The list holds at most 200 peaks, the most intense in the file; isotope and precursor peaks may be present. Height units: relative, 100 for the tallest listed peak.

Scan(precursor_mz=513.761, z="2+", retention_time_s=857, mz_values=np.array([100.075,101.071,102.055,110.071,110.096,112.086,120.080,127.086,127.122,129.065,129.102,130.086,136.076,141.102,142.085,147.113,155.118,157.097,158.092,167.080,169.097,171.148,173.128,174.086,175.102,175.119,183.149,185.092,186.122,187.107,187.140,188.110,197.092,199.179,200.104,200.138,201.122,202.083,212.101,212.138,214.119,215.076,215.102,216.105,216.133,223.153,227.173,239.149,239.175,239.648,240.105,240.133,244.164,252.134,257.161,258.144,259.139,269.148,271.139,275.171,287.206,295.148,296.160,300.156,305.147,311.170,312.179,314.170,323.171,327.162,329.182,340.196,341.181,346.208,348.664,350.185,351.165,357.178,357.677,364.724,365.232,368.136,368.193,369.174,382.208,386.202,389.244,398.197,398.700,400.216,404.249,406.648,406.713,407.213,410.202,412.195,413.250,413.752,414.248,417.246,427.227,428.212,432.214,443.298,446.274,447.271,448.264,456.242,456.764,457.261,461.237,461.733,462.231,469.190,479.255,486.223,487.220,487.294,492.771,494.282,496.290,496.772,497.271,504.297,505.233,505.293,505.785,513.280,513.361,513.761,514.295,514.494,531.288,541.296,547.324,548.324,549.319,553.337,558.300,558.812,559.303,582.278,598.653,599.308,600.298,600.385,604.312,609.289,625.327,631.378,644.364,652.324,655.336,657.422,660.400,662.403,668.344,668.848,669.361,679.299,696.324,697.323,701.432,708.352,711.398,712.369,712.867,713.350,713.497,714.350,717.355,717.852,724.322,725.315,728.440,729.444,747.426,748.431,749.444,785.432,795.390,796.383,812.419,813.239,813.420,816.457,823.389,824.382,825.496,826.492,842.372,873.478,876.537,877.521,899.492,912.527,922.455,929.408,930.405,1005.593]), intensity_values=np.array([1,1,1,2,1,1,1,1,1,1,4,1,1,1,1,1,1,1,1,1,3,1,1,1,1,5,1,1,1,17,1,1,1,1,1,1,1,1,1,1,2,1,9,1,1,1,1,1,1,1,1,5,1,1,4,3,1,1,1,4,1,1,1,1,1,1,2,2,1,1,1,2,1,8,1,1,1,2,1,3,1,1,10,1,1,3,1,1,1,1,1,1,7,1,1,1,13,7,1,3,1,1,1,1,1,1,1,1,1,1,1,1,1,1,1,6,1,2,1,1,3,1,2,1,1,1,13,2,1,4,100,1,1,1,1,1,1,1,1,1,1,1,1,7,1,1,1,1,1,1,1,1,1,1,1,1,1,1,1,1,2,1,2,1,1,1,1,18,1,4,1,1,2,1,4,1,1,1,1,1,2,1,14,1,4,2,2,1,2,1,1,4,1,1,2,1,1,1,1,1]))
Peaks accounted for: [(110.071, "immonium H"), (112.086, "immonium R-NH3"), (158.092, "y1-NH3"), (175.119, "y1"), (187.107, "a2"), (188.110, "a2 isotope"), (197.092, "b2-H2O"), (215.102, "b2"), (216.105, "b2 isotope"), (295.148, "y2-NH3"), (296.160, "b3-H2O"), (300.156, "y4^2"), (312.179, "y2"), (314.170, "b3"), (348.664, "y5-NH3^2"), (357.178, "y5^2"), (357.677, "y5^2 isotope"), (398.197, "y6-NH3^2"), (398.700, "y6-NH3^2 isotope"), (400.216, "a4"), (406.713, "y6^2"), (407.213, "y6^2 isotope"), (410.202, "b4-H2O"), (428.212, "b4"), (456.242, "y7^2"), (486.223, "y3"), (513.761, "prec^2"), (541.296, "b5"), (582.278, "y4-NH3"), (599.308, "y4"), (696.324, "y5-NH3"), (697.323, "y5-NH3 isotope"), (713.350, "y5"), (714.350, "y5 isotope"), (795.390, "y6-NH3"), (812.419, "y6"), (813.420, "y6 isotope")]
Candidate: DVVNLC[Propionamide]HR (confidence 0.90)
Monoisotopic mass: 1025.5076 Da; Share of listed intensity explained: 29%; Cleavages seen: 7 of 7; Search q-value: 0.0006; Order not shown by the fragments: none

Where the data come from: The sample originates from Akkermansia muciniphila ATCC BAA-835. Sample details: strain: MucT (ATCC BAA-835); material: cells; medium: basal medium; treatment: vehicle control; time: 21 h. Protease: trypsin. Which instrument and fragmentation? Orbitrap Exploris 480 and HCD.